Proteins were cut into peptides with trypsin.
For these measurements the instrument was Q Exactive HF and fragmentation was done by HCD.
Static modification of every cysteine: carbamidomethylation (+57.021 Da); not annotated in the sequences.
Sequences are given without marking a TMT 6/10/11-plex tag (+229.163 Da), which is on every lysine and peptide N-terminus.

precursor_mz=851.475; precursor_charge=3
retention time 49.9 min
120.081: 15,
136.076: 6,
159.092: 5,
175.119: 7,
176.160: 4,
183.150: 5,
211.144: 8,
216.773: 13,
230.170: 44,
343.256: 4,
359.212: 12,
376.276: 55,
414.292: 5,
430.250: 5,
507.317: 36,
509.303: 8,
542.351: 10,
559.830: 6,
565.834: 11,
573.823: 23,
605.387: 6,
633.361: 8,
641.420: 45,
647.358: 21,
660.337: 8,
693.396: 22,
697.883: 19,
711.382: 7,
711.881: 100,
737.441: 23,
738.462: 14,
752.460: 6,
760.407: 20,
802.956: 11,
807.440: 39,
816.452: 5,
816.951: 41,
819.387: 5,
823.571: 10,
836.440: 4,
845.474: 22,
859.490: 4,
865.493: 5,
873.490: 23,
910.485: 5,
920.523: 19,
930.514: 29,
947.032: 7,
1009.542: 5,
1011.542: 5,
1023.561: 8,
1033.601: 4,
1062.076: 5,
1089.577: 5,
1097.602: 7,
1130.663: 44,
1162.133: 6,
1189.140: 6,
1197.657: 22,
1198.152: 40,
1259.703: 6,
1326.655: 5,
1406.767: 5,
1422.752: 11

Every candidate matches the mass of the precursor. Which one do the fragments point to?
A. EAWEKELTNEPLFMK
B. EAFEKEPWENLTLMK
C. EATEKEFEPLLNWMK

C
b and y ions with a match: 7 for A, 7 for B and 26 for C.

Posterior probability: 99%
Matched peaks: 120.081 immonium F, 159.092 immonium W, 183.150 internal-PL-CO, 211.144 internal-PL, 230.170 intact tag, 359.212 b1, 376.276 y1, 430.250 b2, 507.317 y2, 509.303 b5++, 565.834 y7++, 573.823 b6++, 647.358 b7++, 660.337 b4, 693.396 y3, 711.881 b8++, 760.407 b9++, 807.440 y4, 816.951 b10++, 845.474 p-H2O+++, 873.490 b11++, 920.523 y5, 930.514 b12++, 947.032 y11++, 1023.561 b13++, 1033.601 y6, 1062.076 y13++, 1097.602 y14++, 1130.663 y7, 1259.703 y8, 1406.767 y9, 1422.752 b8